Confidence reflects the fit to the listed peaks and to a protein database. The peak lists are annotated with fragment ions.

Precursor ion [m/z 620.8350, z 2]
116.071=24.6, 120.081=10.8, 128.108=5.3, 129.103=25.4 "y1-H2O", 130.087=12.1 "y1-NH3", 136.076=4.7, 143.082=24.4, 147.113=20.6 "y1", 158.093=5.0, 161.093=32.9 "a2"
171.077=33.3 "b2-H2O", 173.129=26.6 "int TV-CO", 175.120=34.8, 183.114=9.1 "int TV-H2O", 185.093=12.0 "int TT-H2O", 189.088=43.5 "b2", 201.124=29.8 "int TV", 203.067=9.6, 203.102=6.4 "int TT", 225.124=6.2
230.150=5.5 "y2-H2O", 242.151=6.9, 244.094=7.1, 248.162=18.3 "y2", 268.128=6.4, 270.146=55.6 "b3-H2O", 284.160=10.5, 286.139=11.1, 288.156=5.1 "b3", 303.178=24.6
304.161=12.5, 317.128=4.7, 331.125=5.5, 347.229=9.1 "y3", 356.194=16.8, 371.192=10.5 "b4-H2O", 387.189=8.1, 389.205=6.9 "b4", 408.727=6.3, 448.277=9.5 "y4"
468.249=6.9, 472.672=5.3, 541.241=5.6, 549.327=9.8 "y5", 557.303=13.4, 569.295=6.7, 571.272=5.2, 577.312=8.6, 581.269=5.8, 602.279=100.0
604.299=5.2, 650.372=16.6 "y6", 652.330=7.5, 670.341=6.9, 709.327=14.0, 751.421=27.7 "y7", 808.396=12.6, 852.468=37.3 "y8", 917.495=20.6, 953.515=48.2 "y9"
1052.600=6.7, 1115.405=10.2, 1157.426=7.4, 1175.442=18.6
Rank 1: STVTTTTTTVTK
Chance of being right: 0.99
Theoretical neutral mass: 1239.6558 Da
Precursor mass error: -0.3 ppm
Cleavages seen: 10 of 11
Observed mass: 1239.655 Da
Order not shown by the fragments: S1-T2

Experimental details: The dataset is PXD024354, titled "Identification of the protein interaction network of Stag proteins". Source species: Homo sapiens. The study maps chromatin-bound STAG1 (SA1) interaction partners in HCT116 cells with and without acute auxin-induced RAD21 (cohesin) degradation. SA1 immunoprecipitations from untreated, auxin-treated, control siRNA and SA1 siRNA cells, plus IgG mock pulldowns, were compared by label-free quantification in three biological replicates. Peptides were generated by digestion with trypsin. Run on Q Exactive. Multiply charged fragments may be listed at their singly charged m/z, since the data were charge-deconvoluted.